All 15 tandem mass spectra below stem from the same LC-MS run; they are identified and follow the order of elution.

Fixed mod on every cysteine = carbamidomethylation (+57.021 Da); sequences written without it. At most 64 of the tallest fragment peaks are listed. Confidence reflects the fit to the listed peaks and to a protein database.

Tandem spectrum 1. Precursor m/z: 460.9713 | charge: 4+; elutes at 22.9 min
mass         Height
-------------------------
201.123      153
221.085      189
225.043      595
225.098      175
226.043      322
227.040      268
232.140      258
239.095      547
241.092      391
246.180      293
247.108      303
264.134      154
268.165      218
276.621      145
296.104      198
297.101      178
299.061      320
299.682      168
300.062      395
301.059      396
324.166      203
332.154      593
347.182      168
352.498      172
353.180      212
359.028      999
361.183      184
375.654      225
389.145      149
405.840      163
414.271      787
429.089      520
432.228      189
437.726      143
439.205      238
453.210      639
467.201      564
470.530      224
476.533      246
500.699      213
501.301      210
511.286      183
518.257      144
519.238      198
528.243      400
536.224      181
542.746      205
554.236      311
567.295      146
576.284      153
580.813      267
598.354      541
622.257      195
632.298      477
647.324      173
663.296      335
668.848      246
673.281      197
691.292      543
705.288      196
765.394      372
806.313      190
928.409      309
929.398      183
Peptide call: [Gln->pyro-Glu]-QAFHSHPGTHCPSPAVK
Confidence: 0.90
Error: +4.7 ppm; Bonds covered: 7 of 16; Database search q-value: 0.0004; Protein's organism: Homo sapiens; Neutral mass: 1839.856 Da; Residues the ladder does not order: Q1-H4, P7-C11, P14-A15, V16-K17
Interpreted peaks: 225.098 (b4-18^2), 246.180 (y2), 268.165 (int(PAV)), 299.682 (y6^2), 353.180 (int(PSPA)), 414.271 (y4), 439.205 (a4), 467.201 (b4), 476.533 (b13^3), 501.301 (y5), 518.257 (y10-18^2), 536.224 (b5-18), 554.236 (b5), 598.354 (y6), 622.257 (b11^2), 663.296 (a6), 673.281 (b6-18), 691.292 (b6), 705.288 (b13-18^2), 928.409 (b9-18), 929.398 (b9-17)

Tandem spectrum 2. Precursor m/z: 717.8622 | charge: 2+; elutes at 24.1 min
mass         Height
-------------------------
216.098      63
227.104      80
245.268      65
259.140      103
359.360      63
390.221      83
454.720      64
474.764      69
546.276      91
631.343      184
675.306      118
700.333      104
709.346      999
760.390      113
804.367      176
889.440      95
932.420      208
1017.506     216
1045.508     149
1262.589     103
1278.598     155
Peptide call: RNFQEEQINTR
Confidence: 0.99
Error: +6.1 ppm; Bonds covered: 7 of 10; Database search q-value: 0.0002; Protein's organism: Homo sapiens; Neutral mass: 1433.710 Da; Residues the ladder does not order: N2-F3, N9-R11
Interpreted peaks: 216.098 (int(NT)), 259.140 (y2-17), 390.221 (a3), 546.276 (b4), 631.343 (y5), 709.346 (precursor-17^2), 760.390 (y6), 804.367 (b6), 889.440 (y7), 932.420 (b7), 1017.506 (y8), 1045.508 (b8), 1278.598 (y10)

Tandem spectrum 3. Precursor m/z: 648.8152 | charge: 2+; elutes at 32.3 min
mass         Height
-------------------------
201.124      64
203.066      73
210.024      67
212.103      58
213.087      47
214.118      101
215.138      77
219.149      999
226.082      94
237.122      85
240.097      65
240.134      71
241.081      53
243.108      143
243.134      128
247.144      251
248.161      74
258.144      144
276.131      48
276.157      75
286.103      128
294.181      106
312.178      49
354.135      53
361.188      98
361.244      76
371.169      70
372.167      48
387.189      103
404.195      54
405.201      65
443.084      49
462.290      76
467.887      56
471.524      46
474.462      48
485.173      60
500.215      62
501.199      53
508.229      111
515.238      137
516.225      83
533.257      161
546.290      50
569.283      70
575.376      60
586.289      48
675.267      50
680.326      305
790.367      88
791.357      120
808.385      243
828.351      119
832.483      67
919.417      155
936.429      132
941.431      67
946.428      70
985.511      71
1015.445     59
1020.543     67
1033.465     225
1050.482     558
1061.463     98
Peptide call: FVNQQFQEEK
Confidence: 0.99
Error: +0.9 ppm; Bonds covered: 7 of 9; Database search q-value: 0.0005; Protein's organism: Homo sapiens; Neutral mass: 1295.616 Da; Residues the ladder does not order: F1-V2, E9-K10
Interpreted peaks: 214.118 (int(VN)), 219.149 (a2), 243.108 (int(NQ)), 247.144 (b2), 258.144 (y2-18), 276.157 (y2), 361.188 (b3), 371.169 (int(NQQ)), 387.189 (y3-18), 404.195 (int(QQF)), 405.201 (y3), 516.225 (y4-17), 533.257 (y4), 680.326 (y5), 790.367 (y6-18), 791.357 (y6-17), 808.385 (y6), 919.417 (y7-17), 1033.465 (y8-17), 1050.482 (y8)

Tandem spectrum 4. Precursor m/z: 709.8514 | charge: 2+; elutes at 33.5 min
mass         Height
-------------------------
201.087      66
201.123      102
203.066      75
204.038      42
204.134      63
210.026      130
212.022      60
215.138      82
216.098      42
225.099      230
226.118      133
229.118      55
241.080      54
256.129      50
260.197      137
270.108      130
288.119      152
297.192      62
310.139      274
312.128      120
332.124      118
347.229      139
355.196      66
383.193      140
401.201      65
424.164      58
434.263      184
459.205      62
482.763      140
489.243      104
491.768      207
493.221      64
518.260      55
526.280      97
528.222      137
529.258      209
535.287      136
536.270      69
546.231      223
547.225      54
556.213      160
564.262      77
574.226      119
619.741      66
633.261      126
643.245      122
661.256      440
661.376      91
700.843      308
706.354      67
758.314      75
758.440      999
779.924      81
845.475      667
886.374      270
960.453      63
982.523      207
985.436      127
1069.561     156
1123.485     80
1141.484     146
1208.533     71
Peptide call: DSFSHSPGAVSSLK
Confidence: 0.99
Error: +3.2 ppm; Bonds covered: 10 of 13; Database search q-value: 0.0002; Protein's organism: Homo sapiens; Neutral mass: 1417.688 Da; Residues the ladder does not order: D1-S2, G8-A9, L13-K14
Interpreted peaks: 201.123 (int(SL)), 203.066 (b2), 225.099 (int(SH)), 226.118 (int(PGA)), 260.197 (y2), 312.128 (int(SHS)), 332.124 (b3-18), 347.229 (y3), 434.263 (y4), 482.763 (y10-18^2), 491.768 (y10^2), 493.221 (b10^2), 526.280 (y11-18^2), 535.287 (y11^2), 546.231 (a5), 556.213 (b5-18), 574.226 (b5), 633.261 (a6), 643.245 (b6-18), 661.256 (b6), 700.843 (precursor-18^2), 758.314 (b7), 758.440 (y8), 845.475 (y9), 886.374 (b9), 982.523 (y10), 985.436 (b10), 1069.561 (y11), 1141.484 (b12-18)

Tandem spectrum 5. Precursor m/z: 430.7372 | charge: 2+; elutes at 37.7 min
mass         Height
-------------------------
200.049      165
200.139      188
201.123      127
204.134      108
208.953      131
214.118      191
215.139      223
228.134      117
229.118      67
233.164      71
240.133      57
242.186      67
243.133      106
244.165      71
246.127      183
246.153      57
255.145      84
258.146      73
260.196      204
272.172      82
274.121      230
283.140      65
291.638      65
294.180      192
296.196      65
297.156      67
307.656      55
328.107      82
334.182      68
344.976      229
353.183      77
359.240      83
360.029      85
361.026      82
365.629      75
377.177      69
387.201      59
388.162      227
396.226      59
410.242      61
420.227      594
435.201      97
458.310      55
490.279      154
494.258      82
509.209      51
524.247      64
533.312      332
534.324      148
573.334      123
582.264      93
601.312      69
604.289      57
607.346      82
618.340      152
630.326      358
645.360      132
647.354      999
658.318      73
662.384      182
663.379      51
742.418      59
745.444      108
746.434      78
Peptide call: GGVNICLK
Confidence: 0.98
Error: +1.5 ppm; Bonds covered: 4 of 7; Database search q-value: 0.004; Protein's organism: Homo sapiens; Neutral mass: 859.460 Da; Residues the ladder does not order: G1-V3, L7-K8
Interpreted peaks: 214.118 (b3), 242.186 (y2-18), 260.196 (y2), 388.162 (int(NIC)), 420.227 (y3), 533.312 (y4), 630.326 (y5-17), 647.354 (y5)

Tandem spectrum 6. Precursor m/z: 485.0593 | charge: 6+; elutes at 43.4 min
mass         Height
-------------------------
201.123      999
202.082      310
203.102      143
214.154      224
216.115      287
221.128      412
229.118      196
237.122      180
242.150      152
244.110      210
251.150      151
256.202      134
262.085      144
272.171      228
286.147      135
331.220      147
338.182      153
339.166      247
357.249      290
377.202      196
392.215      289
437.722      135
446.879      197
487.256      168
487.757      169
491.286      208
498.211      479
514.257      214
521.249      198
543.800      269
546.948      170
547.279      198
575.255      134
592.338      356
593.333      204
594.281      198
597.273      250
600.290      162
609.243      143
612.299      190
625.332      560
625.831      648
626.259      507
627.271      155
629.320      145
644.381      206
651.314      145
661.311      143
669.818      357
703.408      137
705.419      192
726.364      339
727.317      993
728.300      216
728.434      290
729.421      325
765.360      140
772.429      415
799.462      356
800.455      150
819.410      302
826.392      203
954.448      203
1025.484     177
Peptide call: SNWEAGNTFTCSVLHEGLHNHHTEK
Confidence: 0.90
Error: +4.2 ppm; Bonds covered: 8 of 24; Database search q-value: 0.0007; Neutral mass: 2904.312 Da; Residues the ladder does not order: S1-N2, W3-C11, S12-V13, H15-H19, T23-K25
Interpreted peaks: 202.082 (b2), 377.202 (y3), 446.879 (y11^3), 514.257 (y4), 651.314 (y5), 661.311 (y11-17^2), 669.818 (y11^2), 726.364 (y12^2), 765.360 (y6), 819.410 (y14^2)

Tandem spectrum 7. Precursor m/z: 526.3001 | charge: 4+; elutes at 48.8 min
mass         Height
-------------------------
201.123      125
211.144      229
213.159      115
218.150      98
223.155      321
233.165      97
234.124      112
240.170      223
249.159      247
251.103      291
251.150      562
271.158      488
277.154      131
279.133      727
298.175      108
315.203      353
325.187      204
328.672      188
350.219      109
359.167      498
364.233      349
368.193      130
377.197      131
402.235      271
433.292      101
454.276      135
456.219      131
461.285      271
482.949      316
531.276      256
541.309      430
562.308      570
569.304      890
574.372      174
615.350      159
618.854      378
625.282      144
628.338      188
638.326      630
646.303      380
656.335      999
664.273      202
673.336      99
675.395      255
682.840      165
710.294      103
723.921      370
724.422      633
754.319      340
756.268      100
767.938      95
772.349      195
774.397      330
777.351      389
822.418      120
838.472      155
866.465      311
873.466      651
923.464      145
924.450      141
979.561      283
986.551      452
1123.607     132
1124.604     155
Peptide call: DSRPLSPILHIVKDESPAK
Confidence: 0.99
Error: +8.6 ppm; Bonds covered: 15 of 18; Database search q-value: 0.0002; Protein's organism: Homo sapiens; Neutral mass: 2101.171 Da; Residues the ladder does not order: D1-R3, A18-K19
Interpreted peaks: 201.123 (y2-17), 211.144 (int(PL)), 213.159 (int(IV)), 218.150 (y2), 223.155 (int(LH-28)), 251.150 (int(LH)), 298.175 (y3-17), 315.203 (y3), 328.672 (b6^2), 350.219 (int(HIV)), 359.167 (b3), 364.233 (int(ILH)), 368.193 (b7-18^2), 377.197 (b7^2), 402.235 (y4), 454.276 (int(SRPL)), 456.219 (b4), 461.285 (int(PILH)), 482.949 (y13^3), 531.276 (y5), 541.309 (a5), 562.308 (y10^2), 569.304 (b5), 574.372 (int(PILHI)), 615.350 (b11^2), 618.854 (y11^2), 628.338 (a6), 638.326 (b6-18), 646.303 (y6), 656.335 (b6), 675.395 (y12^2), 723.921 (y13^2), 724.422 (y13^2+i), 774.397 (y7), 838.472 (a8), 866.465 (b8), 873.466 (y8), 979.561 (b9), 986.551 (y9), 1123.607 (y10), 1124.604 (y10+i)

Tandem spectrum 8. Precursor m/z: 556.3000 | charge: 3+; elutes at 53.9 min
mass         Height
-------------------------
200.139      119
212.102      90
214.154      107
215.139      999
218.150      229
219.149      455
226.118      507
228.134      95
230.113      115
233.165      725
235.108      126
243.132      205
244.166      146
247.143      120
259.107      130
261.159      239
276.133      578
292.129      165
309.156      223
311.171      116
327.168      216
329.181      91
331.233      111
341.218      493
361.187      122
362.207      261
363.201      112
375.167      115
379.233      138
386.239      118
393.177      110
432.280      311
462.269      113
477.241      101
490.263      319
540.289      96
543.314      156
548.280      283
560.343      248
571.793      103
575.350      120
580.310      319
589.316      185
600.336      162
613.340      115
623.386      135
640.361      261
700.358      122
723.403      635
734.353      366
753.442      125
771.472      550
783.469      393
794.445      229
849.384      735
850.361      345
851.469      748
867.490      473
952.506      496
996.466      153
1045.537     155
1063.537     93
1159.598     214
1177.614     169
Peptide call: TLFQPQTGAYQTLAK
Confidence: 0.99
Error: +3.3 ppm; Bonds covered: 11 of 14; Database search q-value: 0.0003; Protein's organism: Homo sapiens; Neutral mass: 1665.878 Da; Residues the ladder does not order: T1-L2, P5-Q6, A14-K15
Interpreted peaks: 200.139 (y2-18), 212.102 (int(TGA-18)), 215.139 (b2), 218.150 (y2), 230.113 (int(TGA)), 292.129 (int(GAY)), 309.156 (int(PQT-18)), 327.168 (int(PQT)), 331.233 (y3), 362.207 (b3), 375.167 (int(YQT-18)), 393.177 (int(YQT)), 432.280 (y4), 462.269 (a4), 490.263 (b4), 543.314 (y5-17), 560.343 (y5), 580.310 (y11-18^2), 589.316 (y11^2), 723.403 (y6), 794.445 (y7), 851.469 (y8), 952.506 (y9), 1063.537 (y10-17), 1159.598 (y11-18), 1177.614 (y11)

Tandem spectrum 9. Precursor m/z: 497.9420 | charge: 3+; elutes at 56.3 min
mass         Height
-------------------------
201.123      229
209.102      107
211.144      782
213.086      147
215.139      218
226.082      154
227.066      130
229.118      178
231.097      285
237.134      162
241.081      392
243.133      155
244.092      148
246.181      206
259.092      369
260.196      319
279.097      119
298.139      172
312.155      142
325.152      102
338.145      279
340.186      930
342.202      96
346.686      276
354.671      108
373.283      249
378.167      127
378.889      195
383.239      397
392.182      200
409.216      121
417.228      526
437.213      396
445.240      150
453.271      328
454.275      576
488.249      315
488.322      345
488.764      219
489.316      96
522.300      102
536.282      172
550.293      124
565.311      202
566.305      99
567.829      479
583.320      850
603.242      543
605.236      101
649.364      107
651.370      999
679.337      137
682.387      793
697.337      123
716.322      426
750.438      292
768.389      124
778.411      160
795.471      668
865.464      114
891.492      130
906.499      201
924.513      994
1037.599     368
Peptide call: EEVPLELVEAHVK
Confidence: 0.99
Error: +4.1 ppm; Bonds covered: 10 of 12; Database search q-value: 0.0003; Protein's organism: Homo sapiens; Neutral mass: 1490.804 Da; Residues the ladder does not order: V12-K13
Interpreted peaks: 231.097 (a2), 241.081 (b2-18), 246.181 (y2), 259.092 (b2), 338.145 (int(EAH)), 340.186 (int(PLE)), 342.202 (int(ELV)), 378.889 (y10^3), 383.239 (y3), 437.213 (int(VEAH)), 453.271 (int(PLEL)), 454.275 (y4), 565.311 (y5-18), 567.829 (y10^2), 583.320 (y5), 682.387 (y6), 697.337 (b6), 795.471 (y7), 906.499 (y8-18), 924.513 (y8), 1037.599 (y9)

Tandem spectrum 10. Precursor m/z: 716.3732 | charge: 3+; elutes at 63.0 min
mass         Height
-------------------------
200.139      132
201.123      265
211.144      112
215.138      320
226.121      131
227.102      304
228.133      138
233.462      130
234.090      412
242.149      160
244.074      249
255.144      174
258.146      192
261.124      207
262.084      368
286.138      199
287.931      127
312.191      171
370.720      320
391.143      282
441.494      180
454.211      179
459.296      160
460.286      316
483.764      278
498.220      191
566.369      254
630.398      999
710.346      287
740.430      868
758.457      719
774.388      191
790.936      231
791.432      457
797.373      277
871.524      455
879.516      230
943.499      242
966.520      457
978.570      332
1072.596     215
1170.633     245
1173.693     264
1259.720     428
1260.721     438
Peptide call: CTFSAPSHSTSLLQGLATLR
Confidence: 0.90
Error: +6.4 ppm; Bonds covered: 7 of 19; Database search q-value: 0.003; Protein's organism: Homo sapiens; Neutral mass: 2146.098 Da; Residues the ladder does not order: C1-T2, F3-A5, P6-H8, S9-L12, G15-L16, A17-R20
Interpreted peaks: 201.123 (int(SL)), 215.138 (int(TL)), 234.090 (a2), 242.149 (int(LQ)), 244.074 (b2-18), 262.084 (b2), 370.720 (y7-18^2), 391.143 (b3-18), 460.286 (y4), 630.398 (y6), 710.346 (precursor-18^3), 740.430 (y7-18), 758.457 (y7), 790.936 (y15^2), 871.524 (y8), 943.499 (y18^2), 1259.720 (y12), 1260.721 (y12+i)

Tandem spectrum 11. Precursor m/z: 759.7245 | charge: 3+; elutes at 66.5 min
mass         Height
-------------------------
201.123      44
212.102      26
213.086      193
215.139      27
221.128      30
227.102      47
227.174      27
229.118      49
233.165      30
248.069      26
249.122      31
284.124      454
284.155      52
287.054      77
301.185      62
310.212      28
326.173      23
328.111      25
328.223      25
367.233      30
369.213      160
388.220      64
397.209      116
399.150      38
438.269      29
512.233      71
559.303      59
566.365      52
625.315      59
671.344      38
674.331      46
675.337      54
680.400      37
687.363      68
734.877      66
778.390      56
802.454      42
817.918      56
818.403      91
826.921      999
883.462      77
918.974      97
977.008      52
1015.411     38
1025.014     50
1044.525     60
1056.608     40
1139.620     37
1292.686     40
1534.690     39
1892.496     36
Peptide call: LDPDAIPSPIQVIEDDRNNR
Confidence: 0.90
Error: +5.3 ppm; Bonds covered: 9 of 19; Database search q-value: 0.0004; Protein's organism: Homo sapiens; Neutral mass: 2276.152 Da; Residues the ladder does not order: L1-D2, P9-D15, R17-R20
Interpreted peaks: 201.123 (a2), 213.086 (int(DP)), 229.118 (b2), 284.124 (int(PDA)), 326.173 (b3), 328.111 (int(DPD)), 369.213 (int(AIPS)), 397.209 (int(PDAI)), 399.150 (int(DPDA)), 438.269 (int(PIQV)), 512.233 (b5), 559.303 (y4), 625.315 (b6), 674.331 (y5), 680.400 (int(PIQVIE)), 734.877 (y12^2), 778.390 (y13^2), 817.918 (y14-18^2), 818.403 (y14-17^2), 826.921 (y14^2), 883.462 (y15^2), 918.974 (y16^2), 1025.014 (y18^2)

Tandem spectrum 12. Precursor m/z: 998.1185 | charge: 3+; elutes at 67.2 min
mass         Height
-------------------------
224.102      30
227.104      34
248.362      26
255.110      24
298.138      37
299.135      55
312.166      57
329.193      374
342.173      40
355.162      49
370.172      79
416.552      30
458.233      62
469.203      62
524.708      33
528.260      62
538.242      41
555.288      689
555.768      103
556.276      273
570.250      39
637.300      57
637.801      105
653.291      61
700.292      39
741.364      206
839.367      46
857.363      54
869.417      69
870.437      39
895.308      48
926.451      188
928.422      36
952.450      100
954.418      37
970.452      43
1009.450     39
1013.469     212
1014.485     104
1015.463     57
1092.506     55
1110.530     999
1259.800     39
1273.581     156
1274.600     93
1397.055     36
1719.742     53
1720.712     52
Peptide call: GGGPAETTWLGEGGGGDGYYPSGGAWPEPGR
Confidence: 0.90
Error: +9.2 ppm; Bonds covered: 13 of 30; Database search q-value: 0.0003; Protein's organism: Homo sapiens; Neutral mass: 2991.334 Da; Residues the ladder does not order: G1-E6, T8-W9, G11-Y19, G24-A25, P29-R31
Interpreted peaks: 227.104 (int(PE)), 298.138 (int(PAE)), 299.135 (int(PSGG)), 312.166 (y3-17), 329.193 (y3), 355.162 (int(GPAE)), 370.172 (int(PSGGA)), 458.233 (y4), 469.203 (b6), 555.288 (y5), 555.768 (y11^2), 570.250 (b7), 637.300 (y12^2), 653.291 (b8-18), 741.364 (y6), 839.367 (b9-18), 857.363 (b9), 869.417 (y8), 926.451 (y9), 952.450 (b10-18), 970.452 (b10), 1013.469 (y10), 1092.506 (y11-18), 1110.530 (y11), 1273.581 (y12), 1719.742 (b19)

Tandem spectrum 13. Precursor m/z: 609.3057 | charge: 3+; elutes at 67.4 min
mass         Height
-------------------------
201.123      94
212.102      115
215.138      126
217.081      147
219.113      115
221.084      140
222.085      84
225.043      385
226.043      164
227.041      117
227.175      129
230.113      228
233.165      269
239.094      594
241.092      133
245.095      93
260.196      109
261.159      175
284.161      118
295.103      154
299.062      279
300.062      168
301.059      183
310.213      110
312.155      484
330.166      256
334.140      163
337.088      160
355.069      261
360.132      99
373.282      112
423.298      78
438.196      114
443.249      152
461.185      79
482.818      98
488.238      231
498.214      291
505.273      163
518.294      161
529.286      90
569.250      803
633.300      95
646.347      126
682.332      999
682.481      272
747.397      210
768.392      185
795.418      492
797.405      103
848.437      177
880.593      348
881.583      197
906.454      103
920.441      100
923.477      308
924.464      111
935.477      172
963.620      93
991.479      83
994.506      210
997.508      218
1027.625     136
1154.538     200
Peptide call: DTLITQCAQILACYR
Confidence: 0.99
Error: +4.9 ppm; Bonds covered: 10 of 14; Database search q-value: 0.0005; Protein's organism: Homo sapiens; Neutral mass: 1824.895 Da; Residues the ladder does not order: D1-T2, T5-Q6, C13-R15
Interpreted peaks: 217.081 (b2), 312.155 (b3-18), 330.166 (b3), 360.132 (int(QCA)), 443.249 (b4), 498.214 (y3), 569.250 (y4), 682.332 (y5), 795.418 (y6), 906.454 (y7-17), 923.477 (y7), 994.506 (y8), 1154.538 (y9)

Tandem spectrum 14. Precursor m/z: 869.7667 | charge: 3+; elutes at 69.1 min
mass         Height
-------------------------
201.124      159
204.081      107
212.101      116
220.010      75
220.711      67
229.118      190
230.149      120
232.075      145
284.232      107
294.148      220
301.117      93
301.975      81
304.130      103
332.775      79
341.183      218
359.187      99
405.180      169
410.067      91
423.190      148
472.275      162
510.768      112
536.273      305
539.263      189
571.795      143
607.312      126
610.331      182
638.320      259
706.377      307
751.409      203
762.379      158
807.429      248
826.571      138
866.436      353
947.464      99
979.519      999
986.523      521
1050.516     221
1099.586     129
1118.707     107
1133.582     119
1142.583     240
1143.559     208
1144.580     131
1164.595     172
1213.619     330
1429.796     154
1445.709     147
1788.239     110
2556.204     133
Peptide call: AATTGHVIDIYACALDQTGLLEM[Oxidation]K
Confidence: 0.99
Error: +2.4 ppm; Bonds covered: 12 of 23; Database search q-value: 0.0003; Protein's organism: Homo sapiens; Neutral mass: 2606.278 Da; Residues the ladder does not order: A1-V7, C13-L15, D16-Q17, G19-L20, M23-K24
Interpreted peaks: 201.124 (int(ID-28)), 204.081 (int(AC-28)), 212.101 (y3^2), 229.118 (int(ID)), 230.149 (y2-64), 232.075 (int(AC)), 294.148 (y2), 405.180 (y3-18), 423.190 (y3), 472.275 (y4-64), 536.273 (y4), 571.795 (b11^2), 607.312 (b12^2), 610.331 (a7), 638.320 (b7), 706.377 (y6), 751.409 (b8), 807.429 (y7), 866.436 (b9), 979.519 (b10), 1050.516 (y9), 1142.583 (b11), 1213.619 (b12)

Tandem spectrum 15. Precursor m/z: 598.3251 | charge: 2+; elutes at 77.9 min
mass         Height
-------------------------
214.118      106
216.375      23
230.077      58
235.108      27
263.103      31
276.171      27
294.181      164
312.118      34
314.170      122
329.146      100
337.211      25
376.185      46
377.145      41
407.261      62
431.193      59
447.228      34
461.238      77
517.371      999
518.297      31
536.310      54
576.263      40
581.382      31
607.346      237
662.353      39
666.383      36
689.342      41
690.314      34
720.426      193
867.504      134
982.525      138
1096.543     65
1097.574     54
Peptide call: VNDFLAEIFK
Confidence: 0.99
Error: +6.0 ppm; Bonds covered: 7 of 9; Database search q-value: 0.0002; Protein's organism: Homo sapiens; Neutral mass: 1194.636 Da; Residues the ladder does not order: V1-N2, F9-K10
Interpreted peaks: 214.118 (b2), 276.171 (y2-18), 294.181 (y2), 312.118 (b3-17), 314.170 (int(LAE)), 329.146 (b3), 376.185 (int(DFL)), 377.145 (int(NDF)), 407.261 (y3), 461.238 (int(FLAE)), 518.297 (y4-18), 536.310 (y4), 607.346 (y5), 720.426 (y6), 867.504 (y7), 982.525 (y8)

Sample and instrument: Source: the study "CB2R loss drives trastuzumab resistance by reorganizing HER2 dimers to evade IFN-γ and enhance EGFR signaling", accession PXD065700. Sample organism: Homo sapiens. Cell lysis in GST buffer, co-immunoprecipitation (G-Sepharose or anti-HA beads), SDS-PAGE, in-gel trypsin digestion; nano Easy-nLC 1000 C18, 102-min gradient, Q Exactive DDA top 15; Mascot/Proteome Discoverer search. Sample conditions: strain: HEK293T; material: cells; genotype: wild type. Proteins were subjected to digestion with trypsin. The fragmentation method was HCD, and the measurements were made on Q Exactive.